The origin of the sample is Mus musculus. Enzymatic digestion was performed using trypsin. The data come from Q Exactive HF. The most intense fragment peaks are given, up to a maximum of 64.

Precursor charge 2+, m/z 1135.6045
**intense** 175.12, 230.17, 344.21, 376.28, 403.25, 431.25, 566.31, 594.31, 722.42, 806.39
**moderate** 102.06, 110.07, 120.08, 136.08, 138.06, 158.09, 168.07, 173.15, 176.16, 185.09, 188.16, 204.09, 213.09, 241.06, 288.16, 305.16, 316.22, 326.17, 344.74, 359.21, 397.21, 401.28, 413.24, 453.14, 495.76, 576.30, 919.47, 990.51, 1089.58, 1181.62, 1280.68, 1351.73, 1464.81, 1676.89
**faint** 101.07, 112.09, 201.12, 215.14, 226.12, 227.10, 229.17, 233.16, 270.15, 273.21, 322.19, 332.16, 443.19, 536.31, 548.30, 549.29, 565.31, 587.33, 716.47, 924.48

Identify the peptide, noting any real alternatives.
[+229.1629]-NSYPDLAVGSLSDSVTIFR, probability 99%

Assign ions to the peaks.
- 112.09: Imm-R-NH3
- 120.08: Imm-F
- 136.08: Imm-Y
- 158.09: y1-NH3
- 175.12: y1
- 185.09: internal-PD-CO
- 201.12: internal-SL
- 213.09: internal-PD
- 215.14: internal-TI
- 230.17: cleaved tag
- 270.15: internal-SLS-H2O
- 288.16: internal-SLS
- 305.16: y2-NH3
- 316.22: a1
- 322.19: y2
- 326.17: internal-PDL
- 344.21: b1
- 397.21: internal-PDLA
- 403.25: a2
- 413.24: b2-H2O
- 431.25: b2
- 536.31: y4
- 566.31: a3
- 576.30: b3-H2O
- 594.31: b3
- 722.42: y6
- 806.39: b5
- 919.47: b6
- 924.48: y8
- 990.51: b7
- 1089.58: b8
- 1181.62: y11
- 1280.68: y12
- 1351.73: y13
- 1464.81: y14
- 1676.89: y16

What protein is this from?
Integrin alpha-6 (Itga6, Q61739), residues 445 to 463 (not unique: other genes encoding it, 1).